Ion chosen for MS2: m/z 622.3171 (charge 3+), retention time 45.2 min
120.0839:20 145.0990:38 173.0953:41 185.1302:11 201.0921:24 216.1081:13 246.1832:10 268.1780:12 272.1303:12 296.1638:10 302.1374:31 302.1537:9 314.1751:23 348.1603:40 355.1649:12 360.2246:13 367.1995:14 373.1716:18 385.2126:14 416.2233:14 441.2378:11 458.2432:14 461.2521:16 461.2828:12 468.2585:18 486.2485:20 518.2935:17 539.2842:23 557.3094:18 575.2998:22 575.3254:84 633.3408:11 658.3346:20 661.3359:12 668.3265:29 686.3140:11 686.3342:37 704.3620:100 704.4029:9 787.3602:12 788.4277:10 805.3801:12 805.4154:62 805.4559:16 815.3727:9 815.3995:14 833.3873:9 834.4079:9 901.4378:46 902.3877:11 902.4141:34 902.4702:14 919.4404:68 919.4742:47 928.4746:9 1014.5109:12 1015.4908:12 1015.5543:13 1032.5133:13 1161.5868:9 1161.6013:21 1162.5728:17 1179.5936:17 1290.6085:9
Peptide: TAEALAEFLNTEGGTNVK (very strong, 99%)
Mods: none | Chemical formula: C80H129N21O30 | Monoisotopic mass: 1863.9214 Da | Precursor mass error: +4.3 ppm | Cleavages seen: 15 of 17 | Residues the ladder does not order: T1-A2, V17-K18
Annotation: y7 = 704.3620 | y6 = 575.3254 | y9 = 919.4404 | y8 = 805.4154 | y9-18 = 901.4378 | b2 = 173.0953 | int AEF = 348.1603 | a2 = 145.0990 | b7 = 686.3342 | y9-17 = 902.4141 | b3 = 302.1374 | b7-18 = 668.3265 | int EAL = 314.1751 | b6-18 = 539.2842 | b5 = 486.2485 | a7 = 658.3346 | b5-18 = 468.2585 | b4 = 373.1716 | b6 = 557.3094 | y11-17 = 1162.5728 | y11 = 1179.5936 | y5 = 518.2935 | b8-18 = 815.3995 | int AEAL = 385.2126 | y3 = 360.2246 | y10 = 1032.5133 | y4 = 461.2828 | y10-17 = 1015.4908 | y10-18 = 1014.5109 | b4-18 = 355.1649 | int AL = 185.1302 | int EAL-18 = 296.1638 | y2 = 246.1832 | b8 = 833.3873 | b11 = 1161.5868 | b12 = 1290.6085 | b9-18 = 928.4746

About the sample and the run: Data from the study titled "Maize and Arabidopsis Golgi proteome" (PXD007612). The study's record names Arabidopsis thaliana and Zea mays. Digest: trypsin. Source instrument: TripleTOF 5600.